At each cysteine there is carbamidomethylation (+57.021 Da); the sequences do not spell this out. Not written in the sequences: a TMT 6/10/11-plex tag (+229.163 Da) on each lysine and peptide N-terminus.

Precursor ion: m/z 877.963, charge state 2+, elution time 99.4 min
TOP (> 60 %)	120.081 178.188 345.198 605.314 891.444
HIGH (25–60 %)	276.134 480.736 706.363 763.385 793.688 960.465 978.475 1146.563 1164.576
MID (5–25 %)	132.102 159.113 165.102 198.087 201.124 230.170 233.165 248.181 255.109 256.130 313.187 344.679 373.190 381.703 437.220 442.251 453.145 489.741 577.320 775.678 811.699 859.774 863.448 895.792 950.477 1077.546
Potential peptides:
* DPYTGQSVSLFQAL	0.99
PTMs: only the fixed ones | Formula: C77[13C]4H124N17[15N]O25 | Calculated monoisotopic mass: 1753.9090 Da | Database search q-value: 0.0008 | Protein: Plectin (PLEC, Q15149) | Location: 3244-3257 | Taxon: Homo sapiens | Precursor neutral mass: 1753.911 Da | Termini: one end was not made by the enzyme | Order taken from the database: L10-A13
Identified fragments: y1 132.102 | b1 345.198 | b2 442.251 | b3 605.314 | b4 706.363 | b5 763.385 | b6 891.444 | b7 978.475 | b8 1077.546 | b9 1164.576 | y3-18 313.187 | b7-18 960.465 | b9-18 1146.563 | a3 577.320 | a6 863.448 | a7 950.477 | internal-SL 201.124 | internal-FQ 276.134 | immonium F 120.081 | intact tag 230.170

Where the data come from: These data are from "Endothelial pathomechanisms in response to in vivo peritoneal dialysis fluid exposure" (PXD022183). Sample: Homo sapiens. Protein digestion was performed with trypsin. Acquisition details: instrument Q Exactive, fragmentation HCD.